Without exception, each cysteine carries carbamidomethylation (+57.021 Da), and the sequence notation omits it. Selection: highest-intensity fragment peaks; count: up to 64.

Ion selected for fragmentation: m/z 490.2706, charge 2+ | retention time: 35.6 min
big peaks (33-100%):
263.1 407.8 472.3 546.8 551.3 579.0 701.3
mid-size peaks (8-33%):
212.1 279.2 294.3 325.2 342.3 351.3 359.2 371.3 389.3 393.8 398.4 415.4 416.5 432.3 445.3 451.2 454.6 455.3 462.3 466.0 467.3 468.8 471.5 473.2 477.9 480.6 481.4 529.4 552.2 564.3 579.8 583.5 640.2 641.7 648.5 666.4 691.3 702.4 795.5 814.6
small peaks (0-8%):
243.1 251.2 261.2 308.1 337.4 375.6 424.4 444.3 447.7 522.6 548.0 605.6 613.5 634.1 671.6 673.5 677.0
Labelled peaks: y2-H2O at 261.2, y2 at 279.2, b7++ at 407.8, b4 at 451.2, precursor-H2O++ at 481.4, y4 at 529.4, b5 at 564.3, y5 at 666.4, a6 at 673.5, b6 at 701.3, b6 iso1 at 702.4, y6 at 795.5, b7 at 814.6
Rank 1: ALEHIHLF (confidence 0.99)
Formula: C47H70N12O11; Precursor mass error: -2.1 ppm; Share of listed intensity explained: 24%; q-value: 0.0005; Protein match: Cell shape-determining protein MreB (mreB, Q01465); Protein positions: 325-332; Species: Bacillus subtilis; Observed mass: 978.527 Da; Cleavage: one end was not made by the enzyme; Order not shown by the fragments: A1-L2

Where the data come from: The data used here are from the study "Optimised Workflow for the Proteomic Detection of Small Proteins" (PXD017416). The sample is from Bacillus subtilis subsp. subtilis str. 168. Protease: trypsin. The spectra were recorded with CID fragmentation. Fragment masses are of low resolution, good to about 0.5 m/z.